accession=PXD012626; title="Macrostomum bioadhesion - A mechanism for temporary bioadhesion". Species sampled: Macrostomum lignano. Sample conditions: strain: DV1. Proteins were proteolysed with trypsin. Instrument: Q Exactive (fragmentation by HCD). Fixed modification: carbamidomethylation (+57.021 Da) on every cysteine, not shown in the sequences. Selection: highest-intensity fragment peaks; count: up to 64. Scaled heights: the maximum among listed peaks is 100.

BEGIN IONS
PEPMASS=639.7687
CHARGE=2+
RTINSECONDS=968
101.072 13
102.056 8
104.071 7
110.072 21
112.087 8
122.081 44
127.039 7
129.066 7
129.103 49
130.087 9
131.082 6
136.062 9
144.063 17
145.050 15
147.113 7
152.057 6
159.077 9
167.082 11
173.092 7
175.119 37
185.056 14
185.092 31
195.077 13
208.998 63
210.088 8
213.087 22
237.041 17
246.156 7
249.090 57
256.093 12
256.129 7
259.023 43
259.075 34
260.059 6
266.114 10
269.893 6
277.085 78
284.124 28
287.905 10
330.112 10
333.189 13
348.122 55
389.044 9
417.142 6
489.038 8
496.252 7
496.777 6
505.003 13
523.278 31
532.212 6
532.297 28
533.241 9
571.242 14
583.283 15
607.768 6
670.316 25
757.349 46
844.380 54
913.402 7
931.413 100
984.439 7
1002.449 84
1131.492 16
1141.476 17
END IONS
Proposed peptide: M[Oxidation]EASSSSSYSAR - 99%
Modified residues: oxidation on M1 | Precursor mass error: +2.7 ppm | Cleavages seen: 11 of 11 | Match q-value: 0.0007 | Residues whose order the peaks leave open: none
Annotation: 102.06 -> imm E, 112.09 -> imm R-NH3, 131.08 -> AS-CO internal, 159.08 -> AS internal, 175.12 -> y1, 213.09 -> b2-CH4SO, 246.16 -> y2, 249.09 -> a2, 259.08 -> b2-H2O, 277.09 -> b2, 284.12 -> b3-CH4SO, 330.11 -> b3-H2O, 333.19 -> y3, 348.12 -> b3, 417.14 -> b4-H2O, 496.25 -> y4, 583.28 -> y5, 607.77 -> precursor-CH4SO²⁺, 670.32 -> y6, 757.35 -> y7, 844.38 -> y8, 913.40 -> y9-H2O, 931.41 -> y9, 984.44 -> y10-H2O, 1002.45 -> y10, 1131.49 -> y11